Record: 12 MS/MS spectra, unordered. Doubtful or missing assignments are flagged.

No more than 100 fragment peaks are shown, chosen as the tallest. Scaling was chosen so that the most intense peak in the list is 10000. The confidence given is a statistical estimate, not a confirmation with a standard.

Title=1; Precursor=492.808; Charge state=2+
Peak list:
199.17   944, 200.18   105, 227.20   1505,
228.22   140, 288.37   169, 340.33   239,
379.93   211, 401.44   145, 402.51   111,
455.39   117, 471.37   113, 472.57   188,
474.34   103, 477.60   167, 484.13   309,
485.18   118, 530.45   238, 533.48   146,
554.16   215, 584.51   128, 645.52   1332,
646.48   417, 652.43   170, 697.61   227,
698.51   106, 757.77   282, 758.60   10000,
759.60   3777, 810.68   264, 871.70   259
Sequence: IIIDELLR
Match confidence: 0.99
Modified residues: none
Calculated mass: 983.6015 Da
Share of listed intensity explained: 91%
Order not fixed by the main ion series: none
Matched peaks:
mz,ion
199.17,a2
227.20,b2
288.37,y2
340.33,b3
379.93,y6++
401.44,y3
484.13,parent-H2O++
530.45,y4
584.51,b5
645.52,y5
646.48,y5 iso1
697.61,b6
698.51,b6 iso1
758.60,y6
759.60,y6 iso1
810.68,b7
871.70,y7

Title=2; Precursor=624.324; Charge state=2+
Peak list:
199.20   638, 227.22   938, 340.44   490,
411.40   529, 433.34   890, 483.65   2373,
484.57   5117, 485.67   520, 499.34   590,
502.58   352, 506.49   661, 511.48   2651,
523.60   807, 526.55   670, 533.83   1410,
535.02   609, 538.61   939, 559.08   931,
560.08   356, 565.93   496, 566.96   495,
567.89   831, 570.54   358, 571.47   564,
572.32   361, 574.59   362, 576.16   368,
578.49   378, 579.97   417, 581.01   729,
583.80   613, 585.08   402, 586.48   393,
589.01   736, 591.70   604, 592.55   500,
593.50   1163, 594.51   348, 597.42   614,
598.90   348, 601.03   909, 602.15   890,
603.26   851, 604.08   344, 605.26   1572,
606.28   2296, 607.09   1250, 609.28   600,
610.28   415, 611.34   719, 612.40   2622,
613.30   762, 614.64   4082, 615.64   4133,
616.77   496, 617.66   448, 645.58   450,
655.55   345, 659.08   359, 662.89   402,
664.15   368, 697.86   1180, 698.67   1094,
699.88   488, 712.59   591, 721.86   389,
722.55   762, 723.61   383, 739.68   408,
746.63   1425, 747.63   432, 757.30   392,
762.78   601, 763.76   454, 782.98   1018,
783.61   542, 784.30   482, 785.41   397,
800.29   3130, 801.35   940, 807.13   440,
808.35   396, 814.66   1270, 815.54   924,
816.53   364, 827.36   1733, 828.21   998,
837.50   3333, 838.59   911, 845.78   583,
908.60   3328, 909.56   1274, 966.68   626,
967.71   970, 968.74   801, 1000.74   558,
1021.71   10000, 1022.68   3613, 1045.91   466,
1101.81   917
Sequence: LILADESEETK
Match confidence: 0.99
Modified residues: none
Calculated mass: 1246.6293 Da
Share of listed intensity explained: 36%
Order not fixed by the main ion series: none
Matched peaks:
mz,ion
227.22,b2
340.44,b3
411.40,b4
506.49,y4
511.48,y9++
526.55,b5
567.89,y10++
593.50,y5
594.51,y5 iso1
615.64,parent-H2O++
655.55,b6
722.55,y6
723.61,y6 iso1
837.50,y7
838.59,y7 iso1
908.60,y8
909.56,y8 iso1
1000.74,b9
1021.71,y9
1022.68,y9 iso1
1101.81,b10

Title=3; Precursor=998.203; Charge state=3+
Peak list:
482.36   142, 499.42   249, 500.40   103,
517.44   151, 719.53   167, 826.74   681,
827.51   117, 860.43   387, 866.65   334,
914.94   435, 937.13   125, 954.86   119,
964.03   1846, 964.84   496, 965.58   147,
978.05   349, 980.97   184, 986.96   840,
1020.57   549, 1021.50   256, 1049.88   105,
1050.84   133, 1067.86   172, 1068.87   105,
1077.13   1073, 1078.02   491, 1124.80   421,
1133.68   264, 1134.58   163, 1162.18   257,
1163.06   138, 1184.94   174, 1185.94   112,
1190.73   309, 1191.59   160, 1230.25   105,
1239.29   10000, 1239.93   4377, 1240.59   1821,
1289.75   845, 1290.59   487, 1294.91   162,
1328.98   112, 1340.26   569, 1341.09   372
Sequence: ANETTPGGILLPVTSQTKPQGGEVVAVGSGK
Match confidence: 0.60
Matched peaks:
mz,ion
914.94,y19++

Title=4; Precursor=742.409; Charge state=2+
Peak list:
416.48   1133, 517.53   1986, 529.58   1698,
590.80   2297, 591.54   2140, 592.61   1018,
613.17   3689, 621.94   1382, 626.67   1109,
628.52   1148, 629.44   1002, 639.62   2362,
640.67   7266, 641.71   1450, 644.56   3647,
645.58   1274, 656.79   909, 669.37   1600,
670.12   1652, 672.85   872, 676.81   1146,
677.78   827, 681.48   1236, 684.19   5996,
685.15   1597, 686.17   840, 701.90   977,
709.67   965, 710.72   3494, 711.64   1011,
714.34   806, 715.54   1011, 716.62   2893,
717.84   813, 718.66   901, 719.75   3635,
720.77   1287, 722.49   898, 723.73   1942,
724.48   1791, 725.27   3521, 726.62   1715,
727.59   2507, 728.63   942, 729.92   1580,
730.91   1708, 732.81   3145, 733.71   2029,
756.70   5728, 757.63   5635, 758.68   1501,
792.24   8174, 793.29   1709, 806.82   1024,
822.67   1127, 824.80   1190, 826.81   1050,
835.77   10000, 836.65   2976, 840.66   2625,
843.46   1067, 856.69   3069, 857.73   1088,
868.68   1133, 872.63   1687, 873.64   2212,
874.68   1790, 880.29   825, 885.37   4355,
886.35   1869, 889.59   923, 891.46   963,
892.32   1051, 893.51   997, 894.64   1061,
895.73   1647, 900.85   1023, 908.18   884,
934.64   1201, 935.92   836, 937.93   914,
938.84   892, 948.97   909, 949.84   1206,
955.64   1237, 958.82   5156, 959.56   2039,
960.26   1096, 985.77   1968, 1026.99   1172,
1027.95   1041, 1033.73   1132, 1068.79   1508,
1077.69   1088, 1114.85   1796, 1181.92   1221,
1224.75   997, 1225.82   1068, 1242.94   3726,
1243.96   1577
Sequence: LQQEEVLDLLQR
Match confidence: 0.99
Modified residues: none
Calculated mass: 1482.8042 Da
Share of listed intensity explained: 20%
Order not fixed by the main ion series: L1-Q2, L10-R12
Matched peaks:
mz,ion
416.48,y3
529.58,y4
628.52,b5
644.56,y5
645.58,y5 iso1
727.59,b6
728.63,b6 iso1
757.63,y6
758.68,y6 iso1
840.66,b7
856.69,y7
857.73,y7 iso1
955.64,b8
985.77,y8
1068.79,b9
1114.85,y9
1225.82,y10-NH3
1242.94,y10
1243.96,y10 iso1

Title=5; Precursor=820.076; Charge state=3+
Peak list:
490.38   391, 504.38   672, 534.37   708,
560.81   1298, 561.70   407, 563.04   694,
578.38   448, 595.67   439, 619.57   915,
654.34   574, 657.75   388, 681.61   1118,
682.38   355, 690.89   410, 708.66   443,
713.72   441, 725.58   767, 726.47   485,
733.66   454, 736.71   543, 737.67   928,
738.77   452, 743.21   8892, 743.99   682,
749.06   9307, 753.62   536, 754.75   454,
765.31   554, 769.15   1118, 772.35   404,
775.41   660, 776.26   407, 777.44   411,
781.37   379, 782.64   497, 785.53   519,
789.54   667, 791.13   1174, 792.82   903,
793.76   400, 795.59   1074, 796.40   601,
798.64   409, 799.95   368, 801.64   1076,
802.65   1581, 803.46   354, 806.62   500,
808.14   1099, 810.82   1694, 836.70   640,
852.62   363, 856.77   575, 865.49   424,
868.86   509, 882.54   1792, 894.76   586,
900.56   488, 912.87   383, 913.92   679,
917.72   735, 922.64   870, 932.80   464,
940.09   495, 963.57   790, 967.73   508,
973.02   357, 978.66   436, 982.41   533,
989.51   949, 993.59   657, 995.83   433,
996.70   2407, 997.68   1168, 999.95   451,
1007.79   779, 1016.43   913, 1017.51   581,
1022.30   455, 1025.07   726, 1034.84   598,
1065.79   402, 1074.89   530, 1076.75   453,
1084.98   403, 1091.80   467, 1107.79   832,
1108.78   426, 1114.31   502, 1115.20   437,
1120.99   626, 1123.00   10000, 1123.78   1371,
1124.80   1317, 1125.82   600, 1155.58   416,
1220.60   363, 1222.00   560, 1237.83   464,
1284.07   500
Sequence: DVPVAVDILADILQNSNFDEDR
Match confidence: 0.99
Modified residues: none
Calculated mass: 2457.2023 Da
Share of listed intensity explained: 26%
Order not fixed by the main ion series: D1-V2, P3-L9, A10-I12, L13-Q14, D19-R22
Matched peaks:
mz,ion
534.37,y4
619.57,y10++
681.61,y5
769.15,y13++
795.59,y6
796.40,y6 iso1
882.54,y7
922.64,b9
996.70,y8
997.68,y8 iso1
1107.79,y9-NH3
1123.00,y20++
1222.00,b12
1237.83,y10

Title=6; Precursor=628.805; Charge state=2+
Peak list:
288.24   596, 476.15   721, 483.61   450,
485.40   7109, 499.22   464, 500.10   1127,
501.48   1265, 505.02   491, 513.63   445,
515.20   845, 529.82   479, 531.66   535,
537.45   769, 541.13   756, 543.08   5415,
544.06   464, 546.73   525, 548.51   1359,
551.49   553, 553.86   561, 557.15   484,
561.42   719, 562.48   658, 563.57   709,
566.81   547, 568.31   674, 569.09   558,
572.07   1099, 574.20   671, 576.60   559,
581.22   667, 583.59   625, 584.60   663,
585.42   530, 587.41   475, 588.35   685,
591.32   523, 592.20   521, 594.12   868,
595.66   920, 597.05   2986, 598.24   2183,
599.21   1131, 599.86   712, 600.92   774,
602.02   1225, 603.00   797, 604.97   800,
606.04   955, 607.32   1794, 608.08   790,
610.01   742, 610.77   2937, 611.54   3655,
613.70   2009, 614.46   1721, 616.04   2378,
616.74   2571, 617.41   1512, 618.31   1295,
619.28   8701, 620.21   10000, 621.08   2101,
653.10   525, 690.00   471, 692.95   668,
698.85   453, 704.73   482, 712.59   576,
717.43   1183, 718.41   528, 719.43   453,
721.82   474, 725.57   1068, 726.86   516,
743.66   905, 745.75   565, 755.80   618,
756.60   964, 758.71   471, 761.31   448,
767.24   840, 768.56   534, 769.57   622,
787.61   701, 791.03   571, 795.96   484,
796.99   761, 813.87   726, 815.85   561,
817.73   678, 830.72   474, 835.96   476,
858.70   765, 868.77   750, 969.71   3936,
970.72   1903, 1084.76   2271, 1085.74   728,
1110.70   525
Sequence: TADPEELPDAAK
Match confidence: 0.90
Modified residues: none
Calculated mass: 1255.5932 Da
Share of listed intensity explained: 30%
Order not fixed by the main ion series: T1-A2, P4-E5, E6-L7, P8-A11
Matched peaks:
mz,ion
288.24,b3
485.40,y9++
501.48,y5
543.08,y10++
620.21,parent-H2O++
725.57,y7-H2O
743.66,y7
756.60,b7
969.71,y9
970.72,y9 iso1
1084.76,y10
1085.74,y10 iso1
1110.70,b11

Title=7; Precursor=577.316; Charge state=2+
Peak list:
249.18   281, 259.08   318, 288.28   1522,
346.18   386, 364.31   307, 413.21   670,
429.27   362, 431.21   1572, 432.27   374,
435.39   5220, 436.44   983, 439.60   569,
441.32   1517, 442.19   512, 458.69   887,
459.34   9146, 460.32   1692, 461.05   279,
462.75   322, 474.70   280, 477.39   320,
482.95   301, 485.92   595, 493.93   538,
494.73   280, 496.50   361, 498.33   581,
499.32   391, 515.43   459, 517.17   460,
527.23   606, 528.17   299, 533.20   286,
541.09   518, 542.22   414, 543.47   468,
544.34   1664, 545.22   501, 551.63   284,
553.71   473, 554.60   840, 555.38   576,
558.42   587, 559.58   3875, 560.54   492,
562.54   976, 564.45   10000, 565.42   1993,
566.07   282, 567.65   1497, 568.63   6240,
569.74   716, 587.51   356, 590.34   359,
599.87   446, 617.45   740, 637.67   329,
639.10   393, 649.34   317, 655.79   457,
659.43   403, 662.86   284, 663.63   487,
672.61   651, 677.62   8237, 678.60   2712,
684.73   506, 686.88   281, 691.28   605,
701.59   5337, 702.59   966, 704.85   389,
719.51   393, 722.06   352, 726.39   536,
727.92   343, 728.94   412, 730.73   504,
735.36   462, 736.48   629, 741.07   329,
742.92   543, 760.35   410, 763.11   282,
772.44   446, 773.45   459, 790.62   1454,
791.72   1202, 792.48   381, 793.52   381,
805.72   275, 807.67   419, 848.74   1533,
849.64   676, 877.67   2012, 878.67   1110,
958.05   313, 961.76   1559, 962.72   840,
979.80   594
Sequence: EFSLLEFLR
Match confidence: 0.99
Modified residues: none
Calculated mass: 1152.6179 Da
Share of listed intensity explained: 50%
Order not fixed by the main ion series: E1-F2, L8-R9
Matched peaks:
mz,ion
288.28,y2
346.18,b3-H2O
364.31,b3
435.39,y3
436.44,y3 iso1
459.34,b4-H2O
460.32,b4-H2O iso1
477.39,b4
564.45,y4
565.42,y4 iso1
568.63,parent-H2O++
677.62,y5
678.60,y5 iso1
719.51,b6
790.62,y6
877.67,y7
878.67,y7 iso1

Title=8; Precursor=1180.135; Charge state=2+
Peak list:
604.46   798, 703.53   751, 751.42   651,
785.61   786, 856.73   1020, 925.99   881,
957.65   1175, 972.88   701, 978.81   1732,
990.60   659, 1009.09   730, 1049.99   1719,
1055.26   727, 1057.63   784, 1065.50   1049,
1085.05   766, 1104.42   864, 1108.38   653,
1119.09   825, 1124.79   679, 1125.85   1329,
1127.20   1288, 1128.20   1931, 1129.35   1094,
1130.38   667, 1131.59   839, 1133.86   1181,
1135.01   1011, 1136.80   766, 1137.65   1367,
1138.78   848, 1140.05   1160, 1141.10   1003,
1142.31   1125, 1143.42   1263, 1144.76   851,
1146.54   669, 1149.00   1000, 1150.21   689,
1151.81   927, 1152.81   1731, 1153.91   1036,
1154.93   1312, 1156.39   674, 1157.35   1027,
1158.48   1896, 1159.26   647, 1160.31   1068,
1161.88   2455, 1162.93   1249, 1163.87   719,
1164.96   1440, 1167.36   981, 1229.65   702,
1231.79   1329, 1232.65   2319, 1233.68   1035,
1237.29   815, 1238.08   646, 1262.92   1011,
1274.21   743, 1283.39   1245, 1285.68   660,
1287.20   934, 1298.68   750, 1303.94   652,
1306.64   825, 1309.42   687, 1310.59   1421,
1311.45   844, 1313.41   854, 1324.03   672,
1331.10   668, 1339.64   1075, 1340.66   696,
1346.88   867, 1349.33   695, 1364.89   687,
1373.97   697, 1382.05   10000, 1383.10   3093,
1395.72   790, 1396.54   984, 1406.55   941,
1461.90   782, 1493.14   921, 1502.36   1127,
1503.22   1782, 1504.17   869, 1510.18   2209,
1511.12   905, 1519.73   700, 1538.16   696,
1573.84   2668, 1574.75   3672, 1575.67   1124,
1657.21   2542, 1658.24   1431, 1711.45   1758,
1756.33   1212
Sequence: VDEFIVFQPLDVDQIQNIVK
Match confidence: 0.90
Modified residues: none
Calculated mass: 2358.2471 Da
Share of listed intensity explained: 23%
Order not fixed by the main ion series: V1-I5, P9-D11, D13-K20
Matched peaks:
mz,ion
604.46,b5
703.53,b6
957.65,y8
978.81,b8
1303.94,b11
1364.89,y12-NH3
1382.05,y12
1383.10,y12 iso1
1510.18,y13
1511.12,y13 iso1
1657.21,y14
1658.24,y14 iso1
1756.33,y15

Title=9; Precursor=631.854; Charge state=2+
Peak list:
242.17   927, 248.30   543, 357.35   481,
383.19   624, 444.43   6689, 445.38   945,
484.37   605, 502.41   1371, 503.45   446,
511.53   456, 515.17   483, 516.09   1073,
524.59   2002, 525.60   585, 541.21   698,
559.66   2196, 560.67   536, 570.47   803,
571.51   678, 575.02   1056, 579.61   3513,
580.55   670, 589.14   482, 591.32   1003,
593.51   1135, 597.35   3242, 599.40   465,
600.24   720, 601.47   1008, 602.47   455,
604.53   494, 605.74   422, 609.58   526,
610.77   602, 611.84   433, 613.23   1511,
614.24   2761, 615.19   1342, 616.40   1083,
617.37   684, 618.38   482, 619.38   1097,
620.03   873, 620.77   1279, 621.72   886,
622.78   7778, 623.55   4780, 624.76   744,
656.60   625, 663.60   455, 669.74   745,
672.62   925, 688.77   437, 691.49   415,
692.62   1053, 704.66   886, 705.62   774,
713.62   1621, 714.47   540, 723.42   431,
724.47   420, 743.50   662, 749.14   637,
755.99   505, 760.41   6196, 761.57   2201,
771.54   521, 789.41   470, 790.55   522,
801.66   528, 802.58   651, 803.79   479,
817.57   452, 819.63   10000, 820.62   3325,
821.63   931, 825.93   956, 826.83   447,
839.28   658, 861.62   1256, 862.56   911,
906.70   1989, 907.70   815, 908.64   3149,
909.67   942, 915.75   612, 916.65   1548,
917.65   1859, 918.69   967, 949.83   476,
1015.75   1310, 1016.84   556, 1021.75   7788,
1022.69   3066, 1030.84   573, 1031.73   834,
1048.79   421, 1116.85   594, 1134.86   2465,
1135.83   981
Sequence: KIDSFLDPVTK
Match confidence: 0.99
Modified residues: none
Calculated mass: 1261.6918 Da
Share of listed intensity explained: 38%
Order not fixed by the main ion series: D7-P8, T10-K11
Matched peaks:
mz,ion
248.30,y2
357.35,b3
444.43,y4 or b4
622.78,parent-H2O++
672.62,y6
704.66,b6
819.63,y7
820.62,y7 iso1
906.70,y8
907.70,y8 iso1
916.65,b8
1015.75,b9
1016.84,b9 iso1
1021.75,y9
1022.69,y9 iso1
1134.86,y10
1135.83,y10 iso1

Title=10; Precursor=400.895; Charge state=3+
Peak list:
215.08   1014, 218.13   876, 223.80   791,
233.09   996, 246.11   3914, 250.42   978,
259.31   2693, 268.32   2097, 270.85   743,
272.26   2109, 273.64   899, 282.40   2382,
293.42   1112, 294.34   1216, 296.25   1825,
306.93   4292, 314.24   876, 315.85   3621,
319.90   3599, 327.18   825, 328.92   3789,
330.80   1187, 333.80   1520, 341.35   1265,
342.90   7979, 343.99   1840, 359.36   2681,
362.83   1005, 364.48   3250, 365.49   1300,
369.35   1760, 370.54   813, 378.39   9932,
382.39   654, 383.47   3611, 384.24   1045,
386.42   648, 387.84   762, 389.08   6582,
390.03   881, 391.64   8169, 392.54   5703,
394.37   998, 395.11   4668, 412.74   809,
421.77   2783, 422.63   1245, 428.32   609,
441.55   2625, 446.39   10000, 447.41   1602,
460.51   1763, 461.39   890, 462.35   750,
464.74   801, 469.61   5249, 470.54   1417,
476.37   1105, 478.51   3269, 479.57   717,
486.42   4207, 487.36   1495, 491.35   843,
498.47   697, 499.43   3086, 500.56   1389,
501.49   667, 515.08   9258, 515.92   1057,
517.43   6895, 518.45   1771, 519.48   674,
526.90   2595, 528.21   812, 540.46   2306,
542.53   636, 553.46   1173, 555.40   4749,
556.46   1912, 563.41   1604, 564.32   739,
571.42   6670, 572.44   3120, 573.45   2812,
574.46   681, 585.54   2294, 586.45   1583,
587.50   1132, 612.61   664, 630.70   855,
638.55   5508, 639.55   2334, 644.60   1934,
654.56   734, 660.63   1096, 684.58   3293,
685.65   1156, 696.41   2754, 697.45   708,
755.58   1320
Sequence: ERDGILASLAR
Match confidence: 0.95
Modified residues: none
Calculated mass: 1199.6622 Da
Share of listed intensity explained: 31%
Order not fixed by the main ion series: E1-I5, A10-R11
Matched peaks:
mz,ion
223.80,y4++
246.11,y2
259.31,y5++
315.85,y6++
341.35,y3-H2O
342.90,b6++
359.36,y3
378.39,b7++
395.11,parent-H2O+++
428.32,y4-H2O
446.39,y4
447.41,y4 iso1
478.51,b9++
517.43,y5
518.45,y5 iso1
571.42,b5
572.44,b5 iso1
755.58,b7

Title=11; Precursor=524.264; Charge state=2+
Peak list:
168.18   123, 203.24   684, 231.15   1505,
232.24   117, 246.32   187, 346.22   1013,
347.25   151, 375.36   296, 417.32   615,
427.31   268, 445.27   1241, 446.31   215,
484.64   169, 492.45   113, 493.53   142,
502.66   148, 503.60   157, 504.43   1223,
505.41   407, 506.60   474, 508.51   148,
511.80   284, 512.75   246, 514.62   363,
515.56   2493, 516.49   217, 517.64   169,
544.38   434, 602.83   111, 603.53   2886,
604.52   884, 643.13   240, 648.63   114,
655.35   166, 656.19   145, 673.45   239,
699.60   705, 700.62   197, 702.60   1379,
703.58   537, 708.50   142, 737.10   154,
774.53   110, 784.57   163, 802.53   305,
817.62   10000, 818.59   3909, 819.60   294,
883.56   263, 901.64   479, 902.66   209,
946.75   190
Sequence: TEDVVEEVK
Match confidence: 0.99
Modified residues: none
Calculated mass: 1046.5132 Da
Share of listed intensity explained: 85%
Order not fixed by the main ion series: T1-E2
Matched peaks:
mz,ion
203.24,a2
231.15,b2
246.32,y2
346.22,b3
375.36,y3
417.32,a4
427.31,b4-H2O
445.27,b4
446.31,b4 iso1
504.43,y4
505.41,y4 iso1
515.56,parent-H2O++
544.38,b5
603.53,y5
604.52,y5 iso1
673.45,b6
702.60,y6
703.58,y6 iso1
802.53,b7
817.62,y7
818.59,y7 iso1
883.56,b8-H2O
901.64,b8
902.66,b8 iso1

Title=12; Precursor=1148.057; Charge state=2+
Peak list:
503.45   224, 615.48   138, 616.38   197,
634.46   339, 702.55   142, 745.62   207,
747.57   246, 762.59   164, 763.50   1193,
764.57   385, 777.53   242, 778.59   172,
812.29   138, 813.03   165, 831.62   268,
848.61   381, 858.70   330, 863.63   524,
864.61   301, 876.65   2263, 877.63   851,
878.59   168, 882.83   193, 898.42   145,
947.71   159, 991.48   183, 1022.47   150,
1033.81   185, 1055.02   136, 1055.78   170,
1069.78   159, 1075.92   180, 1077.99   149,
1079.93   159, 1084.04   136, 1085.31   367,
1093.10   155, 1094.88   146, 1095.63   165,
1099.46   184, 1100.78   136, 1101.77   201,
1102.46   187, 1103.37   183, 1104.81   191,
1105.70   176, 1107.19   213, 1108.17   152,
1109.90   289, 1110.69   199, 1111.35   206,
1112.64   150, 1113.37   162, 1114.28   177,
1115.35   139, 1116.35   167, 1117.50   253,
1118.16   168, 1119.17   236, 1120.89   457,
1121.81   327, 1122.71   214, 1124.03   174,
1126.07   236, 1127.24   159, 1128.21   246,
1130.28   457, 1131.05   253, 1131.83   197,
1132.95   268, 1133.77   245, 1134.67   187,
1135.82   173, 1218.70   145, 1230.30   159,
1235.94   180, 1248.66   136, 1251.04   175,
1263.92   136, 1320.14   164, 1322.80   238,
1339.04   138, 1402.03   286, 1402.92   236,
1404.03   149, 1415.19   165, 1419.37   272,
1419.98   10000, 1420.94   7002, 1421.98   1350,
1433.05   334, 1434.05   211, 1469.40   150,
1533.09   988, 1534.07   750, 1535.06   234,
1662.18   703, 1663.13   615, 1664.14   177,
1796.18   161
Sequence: LEEYVEIPSDSGITFNEQPK
Match confidence: 0.99
Modified residues: none
Calculated mass: 2294.0954 Da
Share of listed intensity explained: 61%
Order not fixed by the main ion series: L1-V5, S9-D10, S11-I13, T14-K20
Matched peaks:
mz,ion
634.46,b5
763.50,b6
764.57,b6 iso1
831.62,y15++
848.61,a7
858.70,b7-H2O
863.63,y7
864.61,y7 iso1
876.65,b7
877.63,b7 iso1
1120.89,y10
1121.81,y10 iso1
1322.80,y12
1402.03,y13-H2O
1419.98,y13
1420.94,y13 iso1
1433.05,b13
1434.05,b13 iso1
1533.09,y14
1662.18,y15

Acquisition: The specimen is from Selaginella moellendorffii. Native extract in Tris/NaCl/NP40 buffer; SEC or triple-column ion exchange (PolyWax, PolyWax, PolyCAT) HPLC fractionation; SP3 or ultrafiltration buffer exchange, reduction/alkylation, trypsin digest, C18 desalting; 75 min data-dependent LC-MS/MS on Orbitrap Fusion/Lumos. Digested with trypsin. Acquired on Orbitrap Fusion Lumos. Fragment m/z values are accurate only to about 0.5.